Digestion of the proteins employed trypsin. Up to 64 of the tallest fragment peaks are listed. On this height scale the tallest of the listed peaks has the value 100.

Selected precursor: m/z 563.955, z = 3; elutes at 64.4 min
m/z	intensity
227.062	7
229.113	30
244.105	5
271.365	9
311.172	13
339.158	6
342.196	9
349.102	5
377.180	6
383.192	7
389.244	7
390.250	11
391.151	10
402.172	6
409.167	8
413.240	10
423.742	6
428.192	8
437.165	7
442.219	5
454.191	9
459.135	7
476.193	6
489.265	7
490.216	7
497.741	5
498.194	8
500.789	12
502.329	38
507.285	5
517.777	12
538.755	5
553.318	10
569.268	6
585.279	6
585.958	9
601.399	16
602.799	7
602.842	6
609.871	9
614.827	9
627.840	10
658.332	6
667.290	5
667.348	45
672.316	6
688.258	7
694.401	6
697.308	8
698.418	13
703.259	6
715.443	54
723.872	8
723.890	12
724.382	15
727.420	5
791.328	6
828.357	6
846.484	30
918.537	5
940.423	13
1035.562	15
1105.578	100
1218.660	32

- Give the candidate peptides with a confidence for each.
  ENLDIAGMMNVLNKK, 99%

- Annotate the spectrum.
  389.244 -> y3; 502.329 -> y4; 601.399 -> y5; 715.443 -> y6; 846.484 -> y7; 423.742 -> y7(2+); 489.265 -> y8(2+); 517.777 -> y9(2+); 1105.578 -> y10; 1218.660 -> y11; 667.348 -> y12(2+); 723.890 -> y13(2+); 585.279 -> b5; 698.418 -> y6-NH3; 658.332 -> y12-H2O(2+); 227.062 -> b2-NH3; 339.158 -> b3-H2O; 454.191 -> b4-H2O; 413.240 -> int(LDIA); 476.193 -> int(MMNV)

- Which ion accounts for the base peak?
  m/z 1105.578 is identified as y10, representing the last 10 residues (AGMMNVLNKK), charge 1+.

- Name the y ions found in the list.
  y3, y4, y5, y6, y7, y8, y9, y10, y11, y12 and y13.